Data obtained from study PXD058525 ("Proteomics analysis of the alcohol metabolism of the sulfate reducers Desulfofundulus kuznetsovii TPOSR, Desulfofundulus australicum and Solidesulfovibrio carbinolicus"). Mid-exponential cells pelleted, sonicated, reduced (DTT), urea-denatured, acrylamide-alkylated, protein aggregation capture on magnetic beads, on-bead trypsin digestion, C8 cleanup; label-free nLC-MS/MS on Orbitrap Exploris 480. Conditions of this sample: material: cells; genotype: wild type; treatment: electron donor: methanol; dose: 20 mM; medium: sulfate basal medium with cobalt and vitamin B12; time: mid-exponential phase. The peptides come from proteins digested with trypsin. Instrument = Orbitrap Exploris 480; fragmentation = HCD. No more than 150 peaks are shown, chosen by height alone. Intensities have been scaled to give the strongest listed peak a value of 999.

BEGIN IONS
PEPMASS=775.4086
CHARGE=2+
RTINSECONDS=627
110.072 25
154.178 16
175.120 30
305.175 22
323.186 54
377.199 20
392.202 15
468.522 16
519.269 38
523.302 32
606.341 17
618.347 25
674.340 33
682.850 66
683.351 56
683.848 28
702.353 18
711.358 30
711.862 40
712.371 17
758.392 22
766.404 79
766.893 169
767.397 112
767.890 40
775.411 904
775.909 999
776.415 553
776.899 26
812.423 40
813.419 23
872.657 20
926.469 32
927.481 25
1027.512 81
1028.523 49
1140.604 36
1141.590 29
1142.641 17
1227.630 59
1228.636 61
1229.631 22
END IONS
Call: KGHSLTNGHVAAMAR (confidence 99%)
Theoretical neutral mass: 1548.7943 Da; Intensity explained: 94%; Bonds covered: 11 of 14; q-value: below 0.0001; Protein: PHP domain-containing protein (C3Y92_07795, A0A4P6HKI3); Neutral mass: 1548.803 Da; Stretches of unproven order: G8-H9, M13-A14
Ion assignments: 775.909 [parent²⁺ M+1], 775.411 [parent²⁺], 776.415 [parent²⁺ M+2], 766.893 [parent-NH3²⁺], 767.397 [parent-NH3²⁺ M+1], 1027.512 [y10], 766.404 [parent-H2O²⁺], 682.850 [y13²⁺], 1228.636 [y12 M+1], 1227.630 [y12], 683.351 [y13²⁺ M+1], 323.186 [b3], 1028.523 [y10 M+1], 812.423 [y8], 711.862 [y14²⁺ M+1], 519.269 [y5], 1140.604 [y11], 674.340 [y13-NH3²⁺], 926.469 [y9], 523.302 [b5], 711.358 [y14²⁺], 175.120 [y1], 683.848 [y13²⁺ M+2], 110.072 [immonium H], 618.347 [y6], 813.419 [y8 M+1], 1229.631 [y12 M+2], 305.175 [b3-H2O], 377.199 [y3], 702.353 [y14-H2O²⁺], 606.341 [b6-H2O], 392.202 [b4-H2O]